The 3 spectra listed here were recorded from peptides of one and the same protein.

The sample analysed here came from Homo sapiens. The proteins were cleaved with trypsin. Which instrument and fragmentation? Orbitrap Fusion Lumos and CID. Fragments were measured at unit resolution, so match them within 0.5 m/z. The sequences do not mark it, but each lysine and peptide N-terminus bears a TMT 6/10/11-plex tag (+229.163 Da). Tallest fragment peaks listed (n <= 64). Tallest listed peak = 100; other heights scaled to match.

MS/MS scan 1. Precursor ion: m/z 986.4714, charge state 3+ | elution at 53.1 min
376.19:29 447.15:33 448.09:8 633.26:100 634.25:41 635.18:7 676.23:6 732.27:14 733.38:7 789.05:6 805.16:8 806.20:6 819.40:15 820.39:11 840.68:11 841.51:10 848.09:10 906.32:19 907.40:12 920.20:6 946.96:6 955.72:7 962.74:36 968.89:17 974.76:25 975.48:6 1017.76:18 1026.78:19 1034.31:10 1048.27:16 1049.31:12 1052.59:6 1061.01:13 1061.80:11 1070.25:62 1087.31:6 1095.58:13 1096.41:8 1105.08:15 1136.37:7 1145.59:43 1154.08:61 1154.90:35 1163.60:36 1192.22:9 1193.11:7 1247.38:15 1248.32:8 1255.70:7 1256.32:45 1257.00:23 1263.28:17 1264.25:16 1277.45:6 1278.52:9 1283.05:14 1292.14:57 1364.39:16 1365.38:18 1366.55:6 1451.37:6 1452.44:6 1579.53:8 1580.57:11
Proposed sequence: STEEEDQGSATSQTNEQSSVWAK, near certain, 99%
Annotation: y3 = 633.26 | b18 2+ = 1070.25 | b20-H2O 2+ = 1154.08 | b21 2+ = 1256.32 | y3 isotope = 634.25 | b16 2+ = 962.74 | y8 = 1163.60 | y2 = 447.15 | y1 = 376.19 | y6 = 906.32 | b17 2+ = 1026.78 | b10 = 1263.28 | b10 isotope = 1264.25 | b11 = 1364.39 | b7 = 1048.27 | y5 = 819.40 | y4 = 732.27 | b18-H2O 2+ = 1061.01 | y6 isotope = 907.40 | b7 isotope = 1049.31 | b14 2+ = 840.68 | y7 = 1034.31 | y13 2+ = 848.09 | b9 = 1192.22 | b13 = 1579.53 | y2 isotope = 448.09 | b5 = 805.16 | b9 isotope = 1193.11 | y16 2+ = 955.72 | y4 isotope = 733.38 | y9 = 1277.45 | b12 isotope = 1452.44 | b6 = 920.20 | b12 = 1451.37 | b4 = 676.23 | b8-H2O = 1087.31

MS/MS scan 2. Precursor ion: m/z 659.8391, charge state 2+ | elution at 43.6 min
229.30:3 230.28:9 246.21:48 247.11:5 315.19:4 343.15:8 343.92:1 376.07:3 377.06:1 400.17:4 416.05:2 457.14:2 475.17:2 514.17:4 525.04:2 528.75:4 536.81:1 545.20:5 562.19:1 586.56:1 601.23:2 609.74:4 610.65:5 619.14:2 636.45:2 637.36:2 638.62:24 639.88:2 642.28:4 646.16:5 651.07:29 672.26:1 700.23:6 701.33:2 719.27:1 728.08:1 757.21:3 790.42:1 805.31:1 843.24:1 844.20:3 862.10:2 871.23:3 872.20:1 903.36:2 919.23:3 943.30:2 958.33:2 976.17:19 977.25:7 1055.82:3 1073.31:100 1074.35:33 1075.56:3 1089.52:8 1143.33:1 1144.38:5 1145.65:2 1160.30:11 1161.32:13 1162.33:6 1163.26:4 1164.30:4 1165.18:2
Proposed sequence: IGGGWGNSDAR, near certain, 99%
Annotation: b9 = 1073.31 | y2 = 246.21 | b9 isotope = 1074.35 | y10 = 976.17 | b1 = 343.15 | y10 isotope = 977.25 | b5 = 700.23 | b10 = 1144.38 | y5-NH3 = 545.20 | a1 = 315.19 | b4 = 514.17 | b2 = 400.17 | y9 = 919.23 | y8-H2O = 844.20 | b6 = 757.21 | b7 = 871.23 | y6 = 619.14 | y8 = 862.10 | b5 isotope = 701.33 | b7 isotope = 872.20

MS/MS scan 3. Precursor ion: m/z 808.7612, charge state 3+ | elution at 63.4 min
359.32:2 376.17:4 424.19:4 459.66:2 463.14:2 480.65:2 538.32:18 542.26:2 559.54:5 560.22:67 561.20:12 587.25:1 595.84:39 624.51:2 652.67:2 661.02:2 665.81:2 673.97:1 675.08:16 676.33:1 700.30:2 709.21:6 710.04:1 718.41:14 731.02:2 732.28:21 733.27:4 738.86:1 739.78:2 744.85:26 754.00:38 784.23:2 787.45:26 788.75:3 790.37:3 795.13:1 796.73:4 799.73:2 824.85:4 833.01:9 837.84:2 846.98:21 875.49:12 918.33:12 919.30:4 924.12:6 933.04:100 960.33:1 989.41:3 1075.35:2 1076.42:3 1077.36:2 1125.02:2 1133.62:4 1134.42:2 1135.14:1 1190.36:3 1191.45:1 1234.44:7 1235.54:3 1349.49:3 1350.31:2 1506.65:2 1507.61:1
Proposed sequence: KMEIDDGTSAWGDPSK, near certain, 99%
Annotation: b13 2+ = 933.04 | y3 = 560.22 | b6 2+ = 595.84 | b10 2+ = 754.00 | b10-H2O 2+ = 744.85 | b11 2+ = 846.98 | y5 = 732.28 | b5 2+ = 538.32 | b8 2+ or y11 2+ = 675.08 | b9 2+ or b2 = 718.41 | y3 isotope = 561.20 | b12 2+ = 875.49 | y6 = 918.33 | y10 = 1234.44 | b9-H2O 2+ = 709.21 | b3 2+ = 424.19 | y5 isotope = 733.27 | y1 = 376.17 | y8 = 1076.42 | y7 = 989.41 | y10 isotope = 1235.54 | y11 = 1349.49 | b8-H2O 2+ = 665.81 | b4 2+ = 480.65 | b10 = 1506.65 | y11 isotope = 1350.31 | y8 isotope = 1077.36 | b10 isotope = 1507.61

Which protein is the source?
Trinucleotide repeat-containing gene 6A protein (TNRC6A, Q8NDV7).